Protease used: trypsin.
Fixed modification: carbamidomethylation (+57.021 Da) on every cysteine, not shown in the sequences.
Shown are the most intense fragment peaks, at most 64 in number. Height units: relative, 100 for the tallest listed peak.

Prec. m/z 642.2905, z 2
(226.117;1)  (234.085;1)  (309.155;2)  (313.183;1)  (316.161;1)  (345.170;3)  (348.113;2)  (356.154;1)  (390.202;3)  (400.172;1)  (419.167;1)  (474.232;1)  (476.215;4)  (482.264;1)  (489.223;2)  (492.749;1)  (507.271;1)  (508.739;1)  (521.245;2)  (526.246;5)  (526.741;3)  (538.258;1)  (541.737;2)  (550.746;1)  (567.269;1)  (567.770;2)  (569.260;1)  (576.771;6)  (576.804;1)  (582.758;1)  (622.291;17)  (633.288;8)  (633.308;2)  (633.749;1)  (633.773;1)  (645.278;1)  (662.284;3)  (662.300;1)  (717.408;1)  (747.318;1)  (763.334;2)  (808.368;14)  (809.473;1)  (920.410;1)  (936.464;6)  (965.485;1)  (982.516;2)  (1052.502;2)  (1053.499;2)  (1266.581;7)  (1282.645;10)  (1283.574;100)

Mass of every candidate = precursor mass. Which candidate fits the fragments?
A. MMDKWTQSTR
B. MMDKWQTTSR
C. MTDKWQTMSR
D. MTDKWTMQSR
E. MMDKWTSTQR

It's D: MTDKWTMQSR. Matched b and y fragment ions: 1 for A, 1 for B, 7 for C, 9 for D and 1 for E.

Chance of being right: 99%
Peak identities:
int TDK: 345.170
b3: 348.113
y3: 390.202
int WTM: 419.167
b4: 476.215
y4: 521.245
y8++: 526.246
y9-H2O++: 567.770
y9++: 576.771
y5: 622.291
precursor-H2O++: 633.288
precursor-NH3++: 633.773
b5: 662.300
b6: 763.334
y6: 808.368
y7: 936.464
precursor: 1283.574